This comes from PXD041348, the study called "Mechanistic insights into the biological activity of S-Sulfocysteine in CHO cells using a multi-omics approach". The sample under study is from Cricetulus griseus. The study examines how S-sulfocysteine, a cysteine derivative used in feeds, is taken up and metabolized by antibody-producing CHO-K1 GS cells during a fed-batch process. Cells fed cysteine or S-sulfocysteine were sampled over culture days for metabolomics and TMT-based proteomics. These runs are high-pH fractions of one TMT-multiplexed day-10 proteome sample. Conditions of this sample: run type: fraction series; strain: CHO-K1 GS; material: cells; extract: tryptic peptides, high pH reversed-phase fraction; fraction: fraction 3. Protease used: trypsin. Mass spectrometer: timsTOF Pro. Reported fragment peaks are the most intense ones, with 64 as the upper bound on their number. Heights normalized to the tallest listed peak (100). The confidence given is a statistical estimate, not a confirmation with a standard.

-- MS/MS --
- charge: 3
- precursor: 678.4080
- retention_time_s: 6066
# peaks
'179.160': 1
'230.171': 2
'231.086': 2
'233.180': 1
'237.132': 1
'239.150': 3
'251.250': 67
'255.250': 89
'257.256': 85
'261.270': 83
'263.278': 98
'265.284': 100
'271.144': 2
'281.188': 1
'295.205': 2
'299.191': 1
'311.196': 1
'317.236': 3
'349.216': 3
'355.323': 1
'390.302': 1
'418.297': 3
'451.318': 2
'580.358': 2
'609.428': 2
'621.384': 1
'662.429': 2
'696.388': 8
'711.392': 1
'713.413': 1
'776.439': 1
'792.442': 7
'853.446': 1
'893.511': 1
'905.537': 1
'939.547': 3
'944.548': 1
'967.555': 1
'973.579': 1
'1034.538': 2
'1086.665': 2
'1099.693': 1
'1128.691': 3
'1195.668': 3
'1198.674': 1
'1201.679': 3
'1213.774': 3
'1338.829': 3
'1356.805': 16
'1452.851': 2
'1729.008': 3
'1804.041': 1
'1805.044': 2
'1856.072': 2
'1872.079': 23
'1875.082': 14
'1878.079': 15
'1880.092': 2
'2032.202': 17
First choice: (tmtpro)-LYDK(tmtpro)IDPEK(tmtpro) (probable)
Molecular formula: C75[13C]21H156N14[15N]6O26 | Calculated mass: 2032.2026 Da | Error: -0.2 ppm | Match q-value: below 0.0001 | Protein match: Acyl carrier protein (Ndufab1, G3IIU8) | Species: Cricetulus griseus | Neutral mass: 2032.202 Da
Explained peaks: 390.30 (a1) | 418.30 (b1) | 451.32 (y1) | 580.36 (y2) | 621.38 (b5(2+)) | 696.39 (b3) | 792.44 (y4) | 905.54 (y5) | 1128.69 (b4) | 1356.81 (b6) | 1452.85 (y7)